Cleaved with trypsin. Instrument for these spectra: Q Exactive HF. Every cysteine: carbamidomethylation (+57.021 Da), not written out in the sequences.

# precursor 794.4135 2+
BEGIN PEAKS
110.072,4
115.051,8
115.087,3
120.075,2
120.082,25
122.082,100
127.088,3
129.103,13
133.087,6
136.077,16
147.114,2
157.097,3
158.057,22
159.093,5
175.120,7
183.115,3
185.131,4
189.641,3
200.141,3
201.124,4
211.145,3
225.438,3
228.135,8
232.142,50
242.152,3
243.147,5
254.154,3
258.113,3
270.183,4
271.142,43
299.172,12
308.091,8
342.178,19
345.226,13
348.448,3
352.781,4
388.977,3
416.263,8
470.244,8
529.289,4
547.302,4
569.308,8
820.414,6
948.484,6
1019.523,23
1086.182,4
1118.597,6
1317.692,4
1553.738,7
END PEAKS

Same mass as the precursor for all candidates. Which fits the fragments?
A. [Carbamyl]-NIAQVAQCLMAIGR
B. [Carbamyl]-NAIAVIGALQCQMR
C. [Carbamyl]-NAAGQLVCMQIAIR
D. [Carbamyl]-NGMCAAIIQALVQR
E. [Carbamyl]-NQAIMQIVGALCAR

Option: A; peptide: [Carbamyl]-NIAQVAQCLMAIGR.

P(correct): 90%
Peak identities: 158.057: b1, 175.120: y1, 185.131: int(IA), 200.141: int(QV-28), 228.135: int(QV), 232.142: y2, 242.152: int(AIG), 243.147: a2, 271.142: b2, 299.172: int(AQV), 342.178: b3, 345.226: y3, 416.263: y4, 470.244: b4, 547.302: y5, 569.308: b5, 820.414: y7, 948.484: y8, 1019.523: y9, 1118.597: y10, 1317.692: y12